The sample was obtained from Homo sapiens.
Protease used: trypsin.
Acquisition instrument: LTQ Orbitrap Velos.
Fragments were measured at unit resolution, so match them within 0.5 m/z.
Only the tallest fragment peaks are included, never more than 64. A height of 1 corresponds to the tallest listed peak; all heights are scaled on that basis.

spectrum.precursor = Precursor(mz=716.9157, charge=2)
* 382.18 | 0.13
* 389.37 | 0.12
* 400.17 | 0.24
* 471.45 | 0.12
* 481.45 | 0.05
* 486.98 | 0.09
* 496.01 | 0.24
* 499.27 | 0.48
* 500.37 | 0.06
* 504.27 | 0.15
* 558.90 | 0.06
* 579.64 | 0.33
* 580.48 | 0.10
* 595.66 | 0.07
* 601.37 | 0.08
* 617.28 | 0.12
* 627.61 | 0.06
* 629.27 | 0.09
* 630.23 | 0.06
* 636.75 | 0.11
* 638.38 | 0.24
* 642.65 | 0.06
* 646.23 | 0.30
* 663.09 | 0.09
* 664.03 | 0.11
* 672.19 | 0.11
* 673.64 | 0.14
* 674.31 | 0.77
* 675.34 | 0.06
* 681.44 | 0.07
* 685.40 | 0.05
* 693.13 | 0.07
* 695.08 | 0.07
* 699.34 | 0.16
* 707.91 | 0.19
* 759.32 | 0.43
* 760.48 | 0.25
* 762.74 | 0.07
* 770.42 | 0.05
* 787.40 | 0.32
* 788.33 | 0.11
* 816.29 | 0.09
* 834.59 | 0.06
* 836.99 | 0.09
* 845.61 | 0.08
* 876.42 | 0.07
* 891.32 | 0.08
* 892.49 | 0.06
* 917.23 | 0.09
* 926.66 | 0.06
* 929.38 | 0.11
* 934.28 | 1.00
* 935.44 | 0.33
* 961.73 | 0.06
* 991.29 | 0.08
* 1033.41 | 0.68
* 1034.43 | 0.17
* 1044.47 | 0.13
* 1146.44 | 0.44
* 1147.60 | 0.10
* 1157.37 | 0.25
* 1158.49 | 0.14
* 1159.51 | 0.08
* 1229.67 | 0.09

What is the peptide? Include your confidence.
  TGKLVFLGLDNAGK | 0.99

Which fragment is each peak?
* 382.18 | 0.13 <b4-H2O>
* 389.37 | 0.12 <unassigned>
* 400.17 | 0.24 <b4>
* 471.45 | 0.12 <unassigned>
* 481.45 | 0.05 <unassigned>
* 486.98 | 0.09 <unassigned>
* 496.01 | 0.24 <unassigned>
* 499.27 | 0.48 <b5>
* 500.37 | 0.06 <b5 iso1>
* 504.27 | 0.15 <y5>
* 558.90 | 0.06 <unassigned>
* 579.64 | 0.33 <b11^2>
* 580.48 | 0.10 <unassigned>
* 595.66 | 0.07 <unassigned>
* 601.37 | 0.08 <unassigned>
* 617.28 | 0.12 <y6>
* 627.61 | 0.06 <unassigned>
* 629.27 | 0.09 <b6-NH3>
* 630.23 | 0.06 <unassigned>
* 636.75 | 0.11 <unassigned>
* 638.38 | 0.24 <unassigned>
* 642.65 | 0.06 <unassigned>
* 646.23 | 0.30 <b6>
* 663.09 | 0.09 <unassigned>
* 664.03 | 0.11 <unassigned>
* 672.19 | 0.11 <unassigned>
* 673.64 | 0.14 <unassigned>
* 674.31 | 0.77 <y7>
* 675.34 | 0.06 <y7 iso1>
* 681.44 | 0.07 <unassigned>
* 685.40 | 0.05 <unassigned>
* 693.13 | 0.07 <unassigned>
* 695.08 | 0.07 <unassigned>
* 699.34 | 0.16 <unassigned>
* 707.91 | 0.19 <prec-H2O^2>
* 759.32 | 0.43 <b7>
* 760.48 | 0.25 <b7 iso1>
* 762.74 | 0.07 <unassigned>
* 770.42 | 0.05 <y8-NH3>
* 787.40 | 0.32 <y8>
* 788.33 | 0.11 <y8 iso1>
* 816.29 | 0.09 <b8>
* 834.59 | 0.06 <unassigned>
* 836.99 | 0.09 <unassigned>
* 845.61 | 0.08 <unassigned>
* 876.42 | 0.07 <unassigned>
* 891.32 | 0.08 <unassigned>
* 892.49 | 0.06 <unassigned>
* 917.23 | 0.09 <unassigned>
* 926.66 | 0.06 <unassigned>
* 929.38 | 0.11 <b9>
* 934.28 | 1.00 <y9>
* 935.44 | 0.33 <y9 iso1>
* 961.73 | 0.06 <unassigned>
* 991.29 | 0.08 <unassigned>
* 1033.41 | 0.68 <y10>
* 1034.43 | 0.17 <y10 iso1>
* 1044.47 | 0.13 <b10>
* 1146.44 | 0.44 <y11>
* 1147.60 | 0.10 <y11 iso1>
* 1157.37 | 0.25 <unassigned>
* 1158.49 | 0.14 <unassigned>
* 1159.51 | 0.08 <unassigned>
* 1229.67 | 0.09 <b12>

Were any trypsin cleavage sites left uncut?
1: after K3.

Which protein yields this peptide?
Small COPII coat GTPase SAR1B (SAR1B, Q9Y6B6), residues 25 to 38.